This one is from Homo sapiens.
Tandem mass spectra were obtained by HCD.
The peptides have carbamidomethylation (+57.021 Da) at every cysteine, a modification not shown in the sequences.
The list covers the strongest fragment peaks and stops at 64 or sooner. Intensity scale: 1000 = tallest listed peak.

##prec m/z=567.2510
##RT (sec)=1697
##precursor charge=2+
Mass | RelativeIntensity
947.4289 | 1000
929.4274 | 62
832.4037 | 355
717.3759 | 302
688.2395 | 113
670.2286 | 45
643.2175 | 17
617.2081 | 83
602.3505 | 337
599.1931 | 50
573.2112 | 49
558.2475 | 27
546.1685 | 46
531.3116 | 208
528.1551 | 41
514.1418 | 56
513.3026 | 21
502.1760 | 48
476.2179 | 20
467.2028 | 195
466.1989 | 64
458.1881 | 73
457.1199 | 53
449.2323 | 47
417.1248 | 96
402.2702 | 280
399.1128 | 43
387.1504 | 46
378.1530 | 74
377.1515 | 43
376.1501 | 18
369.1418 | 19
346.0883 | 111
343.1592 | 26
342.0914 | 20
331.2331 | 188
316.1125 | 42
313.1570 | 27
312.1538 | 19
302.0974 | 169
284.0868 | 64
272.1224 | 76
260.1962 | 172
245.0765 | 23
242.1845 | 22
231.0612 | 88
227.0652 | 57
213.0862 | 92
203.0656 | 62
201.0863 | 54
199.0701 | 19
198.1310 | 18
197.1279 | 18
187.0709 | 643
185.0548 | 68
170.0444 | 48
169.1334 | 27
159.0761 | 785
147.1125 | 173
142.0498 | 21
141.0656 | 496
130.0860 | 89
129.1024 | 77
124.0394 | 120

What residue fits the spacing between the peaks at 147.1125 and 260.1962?
It works out to 113.0837, which fits leucine or isoleucine (L/I) (residue mass 113.0841).

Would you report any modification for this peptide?
No, nothing to report.

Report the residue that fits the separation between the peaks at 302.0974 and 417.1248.
A difference of 115.0274 is observed; it matches aspartate (D), residue mass 115.0269.

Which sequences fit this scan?
#1 GEDDDAEAALK 0.99

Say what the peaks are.
129.10 [y1-H2O+] | 130.09 [y1-NH3+] | 147.11 [y1+] | 159.08 [a2+] | 187.07 [b2+] | 201.09 [AE internal] | 203.07 [DD-CO internal] | 227.07 [ED-H2O internal] | 231.06 [DD internal] | 242.18 [y2-H2O+] | 245.08 [ED internal] | 260.20 [y2+] | 272.12 [AEA internal] | 284.09 [b3-H2O+] | 302.10 [b3+] | 316.11 [DAE internal] | 331.23 [y3+] | 343.16 [AEAA internal] | 346.09 [DDD internal] | 387.15 [DAEA internal] | 399.11 [b4-H2O+] | 402.27 [y4+] | 417.12 [b4+] | 513.30 [y5-H2O+] | 514.14 [b5-H2O+] | 531.31 [y5+] | 558.25 [p-H2O++] | 602.35 [y6+] | 717.38 [y7+] | 832.40 [y8+] | 929.43 [y9-H2O+] | 947.43 [y9+]

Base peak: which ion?
Ion y9+ is the peak at m/z 947.4289: the last 9 residues (DDDAEAALK), charge 1+.